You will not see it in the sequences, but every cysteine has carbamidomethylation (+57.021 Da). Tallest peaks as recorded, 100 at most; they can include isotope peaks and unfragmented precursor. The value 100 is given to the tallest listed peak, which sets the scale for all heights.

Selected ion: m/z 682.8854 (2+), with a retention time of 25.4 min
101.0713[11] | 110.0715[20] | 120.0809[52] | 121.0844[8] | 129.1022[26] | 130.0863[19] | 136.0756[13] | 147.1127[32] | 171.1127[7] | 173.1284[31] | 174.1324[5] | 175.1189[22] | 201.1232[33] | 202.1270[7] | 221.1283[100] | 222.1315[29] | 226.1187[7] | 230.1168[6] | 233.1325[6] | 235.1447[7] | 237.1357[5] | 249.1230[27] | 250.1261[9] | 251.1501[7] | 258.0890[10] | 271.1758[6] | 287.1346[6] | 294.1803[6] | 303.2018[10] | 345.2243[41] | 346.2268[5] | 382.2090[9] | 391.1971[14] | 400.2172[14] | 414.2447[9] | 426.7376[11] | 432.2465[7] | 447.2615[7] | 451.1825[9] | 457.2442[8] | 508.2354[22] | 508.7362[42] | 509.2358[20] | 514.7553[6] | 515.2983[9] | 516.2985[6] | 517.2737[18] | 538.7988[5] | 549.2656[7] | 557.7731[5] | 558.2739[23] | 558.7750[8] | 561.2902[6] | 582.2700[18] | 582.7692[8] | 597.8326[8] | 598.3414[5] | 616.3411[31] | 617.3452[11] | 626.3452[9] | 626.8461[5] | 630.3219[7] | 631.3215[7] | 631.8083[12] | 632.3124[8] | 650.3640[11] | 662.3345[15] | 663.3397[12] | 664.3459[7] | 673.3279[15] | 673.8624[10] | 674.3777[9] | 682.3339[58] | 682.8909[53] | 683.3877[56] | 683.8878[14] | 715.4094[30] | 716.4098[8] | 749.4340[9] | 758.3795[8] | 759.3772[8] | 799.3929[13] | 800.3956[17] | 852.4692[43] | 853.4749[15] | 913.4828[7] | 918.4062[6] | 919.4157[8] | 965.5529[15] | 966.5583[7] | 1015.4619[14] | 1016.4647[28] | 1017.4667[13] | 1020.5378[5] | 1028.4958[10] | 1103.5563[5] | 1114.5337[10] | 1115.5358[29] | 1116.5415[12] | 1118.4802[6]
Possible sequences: {"LGTQLHVVGDGIR": "99%"}
PTMs: none; Molecular formula: C59H101N19O18; Theoretical neutral mass: 1363.7572 Da; Precursor error: -0.7 ppm; Share of listed intensity explained: 25%; Bond coverage: 9 of 12; Precursor neutral mass: 1363.756 Da; Order taken from the database: T3-Q4, G9-D10, G11-I12
Assigned peaks: [(101.0713, "immonium Q"), (110.0715, "immonium H"), (171.1127, "b2"), (175.1189, "y1"), (271.1758, "y2-NH3"), (287.1346, "int GTQ"), (345.2243, "y3"), (346.2268, "y3 isotope"), (382.2090, "b4-H2O"), (400.2172, "b4"), (426.7376, "y8^2+"), (517.2737, "y5"), (538.7988, "y10-NH3^2+"), (597.8326, "y11^2+"), (616.3411, "y6"), (617.3452, "y6 isotope"), (626.3452, "y12^2+"), (626.8461, "y12^2+ isotope"), (650.3640, "b6"), (674.3777, "parent-NH3^2+"), (715.4094, "y7"), (716.4098, "y7 isotope"), (749.4340, "b7"), (852.4692, "y8"), (853.4749, "y8 isotope"), (965.5529, "y9"), (966.5583, "y9 isotope"), (1020.5378, "b10")]

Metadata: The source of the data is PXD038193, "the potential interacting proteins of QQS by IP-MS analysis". Species of origin: Arabidopsis thaliana. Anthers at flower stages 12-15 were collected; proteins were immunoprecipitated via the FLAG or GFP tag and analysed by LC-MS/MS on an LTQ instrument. Sample conditions: material: anthers; time: flower stage 12-15; genotype: wild type; extract: anti-FLAG immunoprecipitation. Protease: trypsin. Precursors were fragmented using HCD; instrument: LTQ.